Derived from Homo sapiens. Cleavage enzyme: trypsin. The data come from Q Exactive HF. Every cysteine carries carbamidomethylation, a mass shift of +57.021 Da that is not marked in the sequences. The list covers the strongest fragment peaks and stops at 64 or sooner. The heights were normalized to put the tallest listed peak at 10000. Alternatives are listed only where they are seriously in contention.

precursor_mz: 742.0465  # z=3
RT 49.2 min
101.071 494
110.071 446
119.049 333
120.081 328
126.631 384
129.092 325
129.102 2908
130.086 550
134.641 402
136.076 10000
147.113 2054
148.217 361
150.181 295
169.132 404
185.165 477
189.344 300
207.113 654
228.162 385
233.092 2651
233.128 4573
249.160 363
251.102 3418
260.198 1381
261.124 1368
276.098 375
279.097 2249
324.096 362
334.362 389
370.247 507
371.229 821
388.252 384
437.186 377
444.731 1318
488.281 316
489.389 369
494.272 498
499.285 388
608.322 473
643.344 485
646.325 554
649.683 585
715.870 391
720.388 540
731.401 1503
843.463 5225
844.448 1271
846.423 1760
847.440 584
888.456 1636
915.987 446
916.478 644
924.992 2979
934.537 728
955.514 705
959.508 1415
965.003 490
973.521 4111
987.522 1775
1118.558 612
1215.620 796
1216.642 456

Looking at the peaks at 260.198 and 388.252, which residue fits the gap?
The gap comes to 128.054. The residue that fits is glutamine (Q), residue mass 128.059.

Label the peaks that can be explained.
101.071 = imm. Q | 129.102 = y1-H2O | 130.086 = y1-NH3 | 136.076 = imm. Y | 147.113 = y1 | 233.128 = internal PY-CO | 251.102 = a2 | 260.198 = y2 | 261.124 = internal PY | 279.097 = b2 | 371.229 = y3-NH3 | 388.252 = y3 | 499.285 = y4-NH3 | 720.388 = y12-NH3(2+) | 731.401 = y6 | 843.463 = y14(2+) | 846.423 = y7 | 915.987 = y15-H2O(2+) | 916.478 = y15-NH3(2+) | 924.992 = y15(2+) | 959.508 = y8 | 965.003 = y16-NH3(2+) | 973.521 = y16(2+)

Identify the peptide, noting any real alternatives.
YDPYTQRIEVLDNTQQLK
Est. probability: 0.99

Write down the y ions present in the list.
y1, y2, y3, y6, y7, y8, y14, y15 and y16.

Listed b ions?
b2.

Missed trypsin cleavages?
The peptide has 1, after R7.